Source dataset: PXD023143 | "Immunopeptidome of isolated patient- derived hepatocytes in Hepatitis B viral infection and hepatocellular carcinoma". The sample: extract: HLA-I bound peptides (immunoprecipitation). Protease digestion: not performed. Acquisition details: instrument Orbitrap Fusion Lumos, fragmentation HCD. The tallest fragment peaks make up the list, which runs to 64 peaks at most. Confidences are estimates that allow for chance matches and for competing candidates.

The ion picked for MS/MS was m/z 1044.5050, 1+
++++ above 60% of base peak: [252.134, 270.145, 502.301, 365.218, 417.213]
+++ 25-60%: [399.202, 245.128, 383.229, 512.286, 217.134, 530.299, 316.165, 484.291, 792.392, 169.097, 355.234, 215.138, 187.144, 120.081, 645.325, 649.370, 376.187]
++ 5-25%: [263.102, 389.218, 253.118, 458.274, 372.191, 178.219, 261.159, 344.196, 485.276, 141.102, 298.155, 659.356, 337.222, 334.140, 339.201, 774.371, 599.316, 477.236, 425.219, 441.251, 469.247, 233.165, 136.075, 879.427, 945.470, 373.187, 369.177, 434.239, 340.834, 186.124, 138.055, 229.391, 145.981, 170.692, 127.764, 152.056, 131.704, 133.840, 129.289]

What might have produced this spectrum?
FPATLFDAY
ID confidence: confident

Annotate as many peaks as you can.
m/z 120.081: F immonium
m/z 136.075: Y immonium
m/z 217.134: a(2)
m/z 245.128: b(2)
m/z 252.134: internal-PAT-H2O
m/z 253.118: y(2)
m/z 270.145: internal-PAT
m/z 316.165: b(3)
m/z 334.140: internal-FDA
m/z 376.187: internal-LFD
m/z 383.229: internal-PATL
m/z 389.218: a(4)
m/z 399.202: b(4)-H2O
m/z 417.213: b(4)
m/z 477.236: internal-TLFD
m/z 502.301: a(5)
m/z 512.286: b(5)-H2O
m/z 530.299: b(5)
m/z 645.325: internal-PATLFD
m/z 659.356: b(6)-H2O
m/z 792.392: b(7)
m/z 879.427: y(8)-H2O

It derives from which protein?
Ceruloplasmin (CP, P00450), residues 317 to 325.

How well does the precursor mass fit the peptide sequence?
Calculation gives m/z 1044.5037, hence an error of +1.3 ppm.

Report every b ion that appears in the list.
b2, b3, b4, b5 and b7.

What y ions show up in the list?
y2.